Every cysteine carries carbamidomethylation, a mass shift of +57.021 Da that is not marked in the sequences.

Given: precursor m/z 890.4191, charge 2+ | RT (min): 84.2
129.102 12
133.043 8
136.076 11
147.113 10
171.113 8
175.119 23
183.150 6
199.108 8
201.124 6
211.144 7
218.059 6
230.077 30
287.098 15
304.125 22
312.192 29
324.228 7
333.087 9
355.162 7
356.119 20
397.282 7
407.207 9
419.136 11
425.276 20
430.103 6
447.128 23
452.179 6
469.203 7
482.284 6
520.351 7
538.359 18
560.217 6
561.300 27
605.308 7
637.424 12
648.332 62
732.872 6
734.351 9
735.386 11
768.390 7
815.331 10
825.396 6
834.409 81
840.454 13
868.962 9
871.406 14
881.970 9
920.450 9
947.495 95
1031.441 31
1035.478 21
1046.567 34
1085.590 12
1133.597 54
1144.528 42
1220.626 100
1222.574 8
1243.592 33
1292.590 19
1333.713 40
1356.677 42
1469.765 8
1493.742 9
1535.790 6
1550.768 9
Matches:
1. NDGCLSSVLWSGSLER (0.99)
Molecular formula: C74H118N22O27S; Matched intensity: 54%; Bonds covered: 11 of 15; From protein: Nif-specific regulatory protein (nifA, A0A3G8M8G2); Location: 465-480; Neutral mass: 1778.824 Da; Order not fixed by the main ion series: N1-D2, G12-E15
Identified fragments: 133.043 [C(cam) immonium], 175.119 [y1], 201.124 [internal LS], 218.059 [internal GC], 230.077 [b2], 287.098 [b3], 333.087 [internal DGC], 419.136 [a4], 430.103 [b4-NH3], 447.128 [b4], 560.217 [b5], 561.300 [y5], 648.332 [y6], 815.331 [b8-H2O], 834.409 [y7], 947.495 [y8], 1046.567 [y9], 1133.597 [y10], 1220.626 [y11], 1333.713 [y12], 1493.742 [y13], 1550.768 [y14]
Probable second peptide in the scan: TPLILVLCHEACGAVK, charge 2, m/z 890.98; its peaks: 147.113 [y1], 199.108 [b2], 312.192 [b3], 425.276 [b4], 538.359 [b5], 605.308 [y6], 637.424 [b6], 734.351 [y7], 871.406 [y8], 1031.441 [y9], 1144.528 [y10], 1243.592 [y11], 1356.677 [y12], 1469.765 [y13]

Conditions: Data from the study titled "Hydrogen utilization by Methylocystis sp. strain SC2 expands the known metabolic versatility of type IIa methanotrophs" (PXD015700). The sample comes from Methylocystis hydrogenophila. Proteins were proteolysed with trypsin. Note that the instrument was Q Exactive.